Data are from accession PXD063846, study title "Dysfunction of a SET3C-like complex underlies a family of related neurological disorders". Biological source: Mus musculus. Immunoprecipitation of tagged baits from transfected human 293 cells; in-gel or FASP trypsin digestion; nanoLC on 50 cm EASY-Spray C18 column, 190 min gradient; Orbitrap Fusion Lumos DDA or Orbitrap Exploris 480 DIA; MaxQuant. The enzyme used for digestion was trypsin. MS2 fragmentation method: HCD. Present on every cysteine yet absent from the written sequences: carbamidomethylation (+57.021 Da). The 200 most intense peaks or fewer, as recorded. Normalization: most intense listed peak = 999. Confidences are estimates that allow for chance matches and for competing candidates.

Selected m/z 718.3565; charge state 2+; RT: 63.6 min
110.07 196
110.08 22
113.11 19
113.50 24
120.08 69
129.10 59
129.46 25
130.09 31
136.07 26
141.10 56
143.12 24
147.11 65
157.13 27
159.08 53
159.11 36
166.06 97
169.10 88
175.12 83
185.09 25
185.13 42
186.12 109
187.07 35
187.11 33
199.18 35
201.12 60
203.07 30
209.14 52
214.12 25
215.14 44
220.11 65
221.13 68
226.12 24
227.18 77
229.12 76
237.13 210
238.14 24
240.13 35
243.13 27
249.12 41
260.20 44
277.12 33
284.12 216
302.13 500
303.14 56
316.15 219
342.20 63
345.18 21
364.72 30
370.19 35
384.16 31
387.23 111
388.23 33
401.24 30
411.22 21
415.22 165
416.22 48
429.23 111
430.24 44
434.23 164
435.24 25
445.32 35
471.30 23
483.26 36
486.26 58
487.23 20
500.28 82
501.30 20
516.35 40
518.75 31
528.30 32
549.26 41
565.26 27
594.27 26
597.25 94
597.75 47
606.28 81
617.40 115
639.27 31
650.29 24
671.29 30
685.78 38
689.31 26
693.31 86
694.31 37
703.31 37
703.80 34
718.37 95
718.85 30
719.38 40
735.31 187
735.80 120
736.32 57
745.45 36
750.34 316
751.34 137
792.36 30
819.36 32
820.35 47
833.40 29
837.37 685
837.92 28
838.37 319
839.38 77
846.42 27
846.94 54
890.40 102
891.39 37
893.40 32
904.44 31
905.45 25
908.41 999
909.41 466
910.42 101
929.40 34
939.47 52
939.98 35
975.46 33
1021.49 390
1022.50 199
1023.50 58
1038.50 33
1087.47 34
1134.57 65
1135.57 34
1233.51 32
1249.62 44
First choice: VSDLLASGSGDSTAR
Reliability: 99%
Mods: none; Calculated mass: 1434.6951 Da; Share of listed intensity explained: 63%; Cleavages seen: 11 of 14; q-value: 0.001; Residues whose order the peaks leave open: V1-S2, S12-A14
Ion assignments:
y1	175.12
y4	434.23
y5	549.26
y6	606.28
y7	693.31
y8	750.34
y9	837.37
y10	908.41
y11	1021.49
y12	1134.57
b2	187.11
b3	302.13
b4	415.22
b5	528.30
y4-H2O	416.22
y9-H2O	819.36
y9-NH3	820.35
y10-H2O	890.40
b2-H2O	169.10
b3-H2O	284.12
a2	159.11
internal LA-CO	157.13
internal AS	159.08
internal LA	185.13
internal LL-CO	199.18
internal DL-CO	201.12
internal SD	203.07
internal LL	227.18
internal DL	229.12
internal SDL	316.15
internal DLL	342.20
internal SDLL	429.23
b3+i	303.14
internal SDLL+i	430.24
y4+i	435.24
y7+i	694.31
y8+i	751.34
y9+i	838.37
y9+2i	839.38
y10+i	909.41
y10+2i	910.42
y11+i	1022.50
y11+2i	1023.50
y12+i	1135.57